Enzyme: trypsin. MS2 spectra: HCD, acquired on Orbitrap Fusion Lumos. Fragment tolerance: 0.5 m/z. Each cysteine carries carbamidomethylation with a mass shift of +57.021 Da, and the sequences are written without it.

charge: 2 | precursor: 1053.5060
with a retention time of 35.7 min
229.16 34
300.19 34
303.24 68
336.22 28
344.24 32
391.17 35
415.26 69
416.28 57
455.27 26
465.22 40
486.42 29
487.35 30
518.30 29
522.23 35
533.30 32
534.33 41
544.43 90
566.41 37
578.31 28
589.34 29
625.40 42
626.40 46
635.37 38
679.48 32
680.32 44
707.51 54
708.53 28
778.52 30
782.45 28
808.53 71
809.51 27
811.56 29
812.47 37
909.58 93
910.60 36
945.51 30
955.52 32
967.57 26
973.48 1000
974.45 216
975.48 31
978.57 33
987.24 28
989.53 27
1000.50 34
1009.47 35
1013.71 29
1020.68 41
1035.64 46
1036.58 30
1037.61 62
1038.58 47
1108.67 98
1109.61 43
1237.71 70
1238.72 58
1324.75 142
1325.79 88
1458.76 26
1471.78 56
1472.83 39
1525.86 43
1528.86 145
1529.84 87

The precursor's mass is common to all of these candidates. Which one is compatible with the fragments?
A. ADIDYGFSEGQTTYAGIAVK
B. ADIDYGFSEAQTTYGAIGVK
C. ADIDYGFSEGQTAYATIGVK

ADIDYGFSEAQTTYGAIGVK, candidate B. The b and y ions that match come to 11 for A, 18 for B and 12 for C.

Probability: 99%
Fragment assignments:
y(2)-NH3 229.16
b(3) 300.19
y(3) 303.24
b(4) 415.26
y(5) 487.35
y(6) 544.43
b(5) 578.31
b(6) 635.37
y(7) 707.51
y(7) isotope 708.53
b(7) 782.45
y(8) 808.53
y(8) isotope 809.51
y(9) 909.58
y(9) isotope 910.60
y(10)-NH3 1020.68
y(10) 1037.61
y(10) isotope 1038.58
y(11) 1108.67
y(11) isotope 1109.61
y(12) 1237.71
y(12) isotope 1238.72
y(13) 1324.75
y(13) isotope 1325.79
y(14) 1471.78
y(14) isotope 1472.83
y(15) 1528.86
y(15) isotope 1529.84